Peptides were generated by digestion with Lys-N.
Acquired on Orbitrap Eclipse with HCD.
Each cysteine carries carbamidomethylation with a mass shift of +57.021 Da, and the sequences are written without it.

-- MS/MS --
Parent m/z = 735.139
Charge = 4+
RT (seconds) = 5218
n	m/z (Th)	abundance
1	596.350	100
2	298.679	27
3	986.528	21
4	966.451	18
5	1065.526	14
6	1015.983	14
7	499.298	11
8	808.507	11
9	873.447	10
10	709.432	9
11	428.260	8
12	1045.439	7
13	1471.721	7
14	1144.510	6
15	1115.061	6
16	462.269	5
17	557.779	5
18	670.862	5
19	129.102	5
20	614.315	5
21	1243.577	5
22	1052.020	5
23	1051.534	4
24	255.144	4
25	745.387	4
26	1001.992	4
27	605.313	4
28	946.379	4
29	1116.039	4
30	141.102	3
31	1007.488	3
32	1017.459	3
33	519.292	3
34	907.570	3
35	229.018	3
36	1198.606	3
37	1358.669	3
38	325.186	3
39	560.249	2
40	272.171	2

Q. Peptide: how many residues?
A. 27 residues in total.

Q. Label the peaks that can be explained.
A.
255.144: y2-NH3
272.171: y2
298.679: y6^2
325.186: int PAGV
428.260: y4
462.269: b4
499.298: y5
519.292: b5
596.350: y6
709.432: y7
745.387: b7
808.507: y8
873.447: b8
907.570: y9
966.451: b17^2
986.528: b9
1015.983: b18^2
1065.526: b19^2
1115.061: b20^2
1198.606: b11
1471.721: b13

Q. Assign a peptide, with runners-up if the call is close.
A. KGYLGPEQLPDCLKGCDVVVIPAGVPR 99%

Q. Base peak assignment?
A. m/z 596.350 is identified as y6, representing the last 6 residues (PAGVPR), charge 1+.

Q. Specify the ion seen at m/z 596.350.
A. The peak at m/z 596.350 is the ion y6, which here means the last 6 residues (PAGVPR), charge 1+.

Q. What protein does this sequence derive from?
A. Malate dehydrogenase, mitochondrial (MDH2, P40926), residues 78 to 104.